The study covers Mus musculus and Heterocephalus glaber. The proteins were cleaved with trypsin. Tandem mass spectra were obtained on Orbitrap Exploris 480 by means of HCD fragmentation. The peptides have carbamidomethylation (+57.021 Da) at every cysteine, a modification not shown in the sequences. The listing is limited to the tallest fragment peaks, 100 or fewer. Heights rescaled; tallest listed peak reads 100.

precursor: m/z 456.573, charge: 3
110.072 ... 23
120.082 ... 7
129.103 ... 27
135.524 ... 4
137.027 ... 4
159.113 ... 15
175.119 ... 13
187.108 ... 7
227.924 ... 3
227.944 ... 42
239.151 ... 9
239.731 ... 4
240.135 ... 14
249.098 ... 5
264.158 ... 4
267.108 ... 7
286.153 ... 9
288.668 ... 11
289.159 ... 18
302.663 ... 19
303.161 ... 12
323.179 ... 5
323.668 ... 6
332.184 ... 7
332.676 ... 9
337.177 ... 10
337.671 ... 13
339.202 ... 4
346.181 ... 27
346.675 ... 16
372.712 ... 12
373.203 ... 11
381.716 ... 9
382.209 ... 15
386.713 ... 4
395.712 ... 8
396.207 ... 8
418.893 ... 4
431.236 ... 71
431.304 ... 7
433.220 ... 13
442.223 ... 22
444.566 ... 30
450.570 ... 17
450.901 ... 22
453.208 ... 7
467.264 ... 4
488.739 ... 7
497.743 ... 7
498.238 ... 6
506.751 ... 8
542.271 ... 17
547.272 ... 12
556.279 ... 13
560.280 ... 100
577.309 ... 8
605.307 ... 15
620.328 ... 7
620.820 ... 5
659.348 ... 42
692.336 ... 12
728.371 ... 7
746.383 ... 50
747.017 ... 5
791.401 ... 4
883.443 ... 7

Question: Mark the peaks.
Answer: 175.119 [y1] | 431.236 [y4] | 560.280 [y5] | 659.348 [y6] | 746.383 [y7] | 883.443 [y8] | 442.223 [y8(2+)] | 506.751 [y9(2+)] | 556.279 [y10(2+)] | 620.328 [y11(2+)] | 286.153 [y2-17] | 542.271 [y5-18] | 728.371 [y7-18] | 433.220 [y8-18(2+)] | 547.272 [y10-18(2+)] | 239.151 [b2-18] | 240.135 [b2-17] | 339.202 [b3-17] | 467.264 [b4-18] | 605.307 [b5-17] | 302.663 [b5-18(2+)] | 303.161 [b5-17(2+)] | 692.336 [b6-17] | 346.181 [b6-18(2+)] | 346.675 [b6-17(2+)] | 791.401 [b7-17] | 395.712 [b7-18(2+)] | 396.207 [b7-17(2+)] | 450.570 [p-18(3+)] | 450.901 [p-17(3+)] | 159.113 [int. SV-28] | 187.108 [int. SV] | 249.098 [int. EH-18] | 267.108 [int. EH] | 453.208 [int. VEHS] | 110.072 [H immonium]

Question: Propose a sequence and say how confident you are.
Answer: QKVEHSVEGAQR
P(correct): 99%